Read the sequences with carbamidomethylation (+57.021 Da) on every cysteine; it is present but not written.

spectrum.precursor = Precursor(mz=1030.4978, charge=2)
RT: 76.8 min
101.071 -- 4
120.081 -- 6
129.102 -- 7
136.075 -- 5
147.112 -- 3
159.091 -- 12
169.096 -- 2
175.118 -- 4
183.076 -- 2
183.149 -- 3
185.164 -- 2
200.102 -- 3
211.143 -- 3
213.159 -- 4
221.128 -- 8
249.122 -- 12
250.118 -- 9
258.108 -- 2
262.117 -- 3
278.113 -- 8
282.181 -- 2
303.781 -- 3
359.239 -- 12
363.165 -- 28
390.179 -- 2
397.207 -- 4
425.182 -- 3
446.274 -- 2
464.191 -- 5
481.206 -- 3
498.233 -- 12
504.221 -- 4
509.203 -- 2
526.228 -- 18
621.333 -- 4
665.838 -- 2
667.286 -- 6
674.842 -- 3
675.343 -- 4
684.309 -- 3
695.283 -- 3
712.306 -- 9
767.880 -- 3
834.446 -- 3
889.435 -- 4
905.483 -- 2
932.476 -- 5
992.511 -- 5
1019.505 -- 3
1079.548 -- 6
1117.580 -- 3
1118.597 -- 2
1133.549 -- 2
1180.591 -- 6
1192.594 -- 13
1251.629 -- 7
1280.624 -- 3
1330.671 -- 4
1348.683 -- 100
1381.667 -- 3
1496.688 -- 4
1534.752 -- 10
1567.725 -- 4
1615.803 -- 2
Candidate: TFNYWPATSSANVFDLAR - secure
Modifications: none
Chemical formula: C95H134N24O28
Theoretical neutral mass: 2058.9799 Da
Cleavages seen: 13 of 17
Protein: E3 ubiquitin-protein ligase XIAP-like (LOC116293821, A0A6P8HN91)
Precursor neutral mass: 2058.981 Da
Fragment matches: 1348.683: y13 | 363.165: b3 | 526.228: b4 | 159.091: imm. W | 498.233: a4 | 359.239: y3 | 249.122: b2 | 1534.752: y14 | 250.118: NY-CO internal | 712.306: b5 | 221.128: a2 | 278.113: NY internal | 1251.629: y12 | 1079.548: y10 | 120.081: imm. F | 1180.591: y11 | 136.075: imm. Y | 992.511: y9 | 464.191: NYW internal | 1330.671: y13-H2O | 175.118: y1 | 675.343: y13++ 13C | 621.333: y5 | 262.117: FN internal | 767.880: y14++ | 674.842: y13++ | 684.309: a5 | 695.283: b5-NH3 | 425.182: FNY internal | 834.446: y7 | 169.096: PA internal | 905.483: y8 | 665.838: y13-H2O++ | 509.203: b4-NH3

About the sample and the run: Sample species: Actinia fragacea. Peptides were generated by digestion with trypsin. Tandem mass spectra were obtained on Q Exactive HF.